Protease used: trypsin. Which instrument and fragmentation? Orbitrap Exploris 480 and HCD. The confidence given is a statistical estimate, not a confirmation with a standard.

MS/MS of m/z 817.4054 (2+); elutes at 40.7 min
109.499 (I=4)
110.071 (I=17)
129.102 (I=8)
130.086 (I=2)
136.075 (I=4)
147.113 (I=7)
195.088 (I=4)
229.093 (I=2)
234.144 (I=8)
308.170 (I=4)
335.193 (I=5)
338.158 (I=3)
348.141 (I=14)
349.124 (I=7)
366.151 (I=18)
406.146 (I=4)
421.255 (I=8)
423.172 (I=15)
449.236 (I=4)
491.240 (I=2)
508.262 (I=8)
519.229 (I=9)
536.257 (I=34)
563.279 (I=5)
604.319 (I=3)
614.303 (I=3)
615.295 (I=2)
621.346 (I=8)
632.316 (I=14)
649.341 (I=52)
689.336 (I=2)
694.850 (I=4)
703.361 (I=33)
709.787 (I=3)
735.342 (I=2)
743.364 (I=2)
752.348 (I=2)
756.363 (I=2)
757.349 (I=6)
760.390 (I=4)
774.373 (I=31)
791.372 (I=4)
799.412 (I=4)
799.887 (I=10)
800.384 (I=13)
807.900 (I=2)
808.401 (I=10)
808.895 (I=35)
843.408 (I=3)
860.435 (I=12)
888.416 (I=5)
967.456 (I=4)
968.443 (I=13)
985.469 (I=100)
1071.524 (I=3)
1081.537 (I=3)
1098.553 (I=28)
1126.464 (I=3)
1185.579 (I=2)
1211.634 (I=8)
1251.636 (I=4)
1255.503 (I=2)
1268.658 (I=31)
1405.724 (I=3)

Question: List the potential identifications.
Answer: {"NNHGLLPNPNNNTSK": "confident, 99%"}

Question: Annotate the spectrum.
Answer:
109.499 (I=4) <unknown>
110.071 (I=17) <immonium H>
129.102 (I=8) <y1-H2O>
130.086 (I=2) <y1-NH3>
136.075 (I=4) <unknown>
147.113 (I=7) <y1>
195.088 (I=4) <int HG>
229.093 (I=2) <b2>
234.144 (I=8) <y2>
308.170 (I=4) <int HGL>
335.193 (I=5) <y3>
338.158 (I=3) <a3>
348.141 (I=14) <b3-H2O>
349.124 (I=7) <b3-NH3>
366.151 (I=18) <b3>
406.146 (I=4) <b4-NH3>
421.255 (I=8) <int HGLL>
423.172 (I=15) <b4>
449.236 (I=4) <y4>
491.240 (I=2) <unknown>
508.262 (I=8) <a5>
519.229 (I=9) <b5-NH3>
536.257 (I=34) <b5>
563.279 (I=5) <y5>
604.319 (I=3) <unknown>
614.303 (I=3) <unknown>
615.295 (I=2) <unknown>
621.346 (I=8) <a6>
632.316 (I=14) <b6-NH3>
649.341 (I=52) <b6>
689.336 (I=2) <unknown>
694.850 (I=4) <y13-NH3²⁺>
703.361 (I=33) <y13²⁺>
709.787 (I=3) <unknown>
735.342 (I=2) <b14-H2O²⁺>
743.364 (I=2) <unknown>
752.348 (I=2) <unknown>
756.363 (I=2) <y7-H2O>
757.349 (I=6) <y7-NH3>
760.390 (I=4) <y14²⁺>
774.373 (I=31) <y7>
791.372 (I=4) <unknown>
799.412 (I=4) <unknown>
799.887 (I=10) <unknown>
800.384 (I=13) <unknown>
807.900 (I=2) <unknown>
808.401 (I=10) <prec-H2O²⁺>
808.895 (I=35) <prec-NH3²⁺>
843.408 (I=3) <b8-NH3>
860.435 (I=12) <b8>
888.416 (I=5) <y8>
967.456 (I=4) <y9-H2O>
968.443 (I=13) <y9-NH3>
985.469 (I=100) <y9>
1071.524 (I=3) <b10>
1081.537 (I=3) <unknown>
1098.553 (I=28) <y10>
1126.464 (I=3) <unknown>
1185.579 (I=2) <b11>
1211.634 (I=8) <y11>
1251.636 (I=4) <y12-NH3>
1255.503 (I=2) <unknown>
1268.658 (I=31) <y12>
1405.724 (I=3) <y13>

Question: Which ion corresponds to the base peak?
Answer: m/z 985.469 is labelled y9, which refers to the last 9 residues (PNPNNNTSK), charge 1+.

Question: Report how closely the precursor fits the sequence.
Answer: The theoretical value, m/z 817.4057, yields a relative error of -0.4 ppm.